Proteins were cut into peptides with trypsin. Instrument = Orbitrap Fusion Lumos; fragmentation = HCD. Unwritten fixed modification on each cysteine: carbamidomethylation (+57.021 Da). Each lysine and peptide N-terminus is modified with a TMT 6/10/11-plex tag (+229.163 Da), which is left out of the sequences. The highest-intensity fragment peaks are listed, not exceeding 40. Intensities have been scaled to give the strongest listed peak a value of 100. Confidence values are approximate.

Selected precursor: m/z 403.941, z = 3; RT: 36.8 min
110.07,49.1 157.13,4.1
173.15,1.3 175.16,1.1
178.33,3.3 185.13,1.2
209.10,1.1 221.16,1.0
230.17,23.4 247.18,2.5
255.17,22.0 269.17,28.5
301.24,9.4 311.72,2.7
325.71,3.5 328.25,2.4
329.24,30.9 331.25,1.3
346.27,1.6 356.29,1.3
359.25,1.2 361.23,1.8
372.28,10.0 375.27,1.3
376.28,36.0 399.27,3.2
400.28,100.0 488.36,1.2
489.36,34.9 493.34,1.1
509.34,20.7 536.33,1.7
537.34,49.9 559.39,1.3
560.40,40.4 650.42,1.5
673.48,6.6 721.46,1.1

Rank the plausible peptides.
{"VAHLALK": "99%"}

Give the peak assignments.
ion	m/z
imm H	110.07
internal-LA-CO	157.13
internal-LA	185.13
internal-AH	209.10
tag ion	230.17
b3²⁺	269.17
a1	301.24
b4²⁺	325.71
b1	329.24
y1-NH3	359.25
b5²⁺	361.23
a2	372.28
y1	376.28
b2	400.28
y2	489.36
a3	509.34
b3	537.34
y3	560.40
b4	650.42
y4	673.48
b5	721.46

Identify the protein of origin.
Putative PIP5K1A and PSMD4-like protein (PIPSL, A2A3N6), residues 577 to 583; it is shared, with other genes numbering 1.